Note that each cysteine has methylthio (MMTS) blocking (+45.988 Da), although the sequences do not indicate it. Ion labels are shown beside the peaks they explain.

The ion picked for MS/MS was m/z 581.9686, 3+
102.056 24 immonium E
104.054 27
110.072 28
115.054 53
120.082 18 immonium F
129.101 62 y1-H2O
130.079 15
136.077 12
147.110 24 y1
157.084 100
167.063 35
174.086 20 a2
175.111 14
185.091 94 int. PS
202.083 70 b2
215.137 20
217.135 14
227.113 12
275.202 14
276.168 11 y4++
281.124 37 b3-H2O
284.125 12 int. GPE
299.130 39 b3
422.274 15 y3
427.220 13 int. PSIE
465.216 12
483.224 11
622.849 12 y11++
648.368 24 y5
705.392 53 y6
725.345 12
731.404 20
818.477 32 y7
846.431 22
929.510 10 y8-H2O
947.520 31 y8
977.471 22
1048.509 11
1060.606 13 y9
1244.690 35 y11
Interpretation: SNPSNPSIELGPEFKK [99%]
Modifications: none | Calculated monoisotopic mass: 1742.8839 Da | Explained intensity: 59% | Cleavages seen: 11 of 15 | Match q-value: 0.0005 | Measured neutral mass: 1742.884 Da

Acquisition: Sampled organism(s): Solanum tuberosum. Conditions of this sample: material: tuber tissue. The peptides result from digestion with trypsin. MS used: Q Exactive.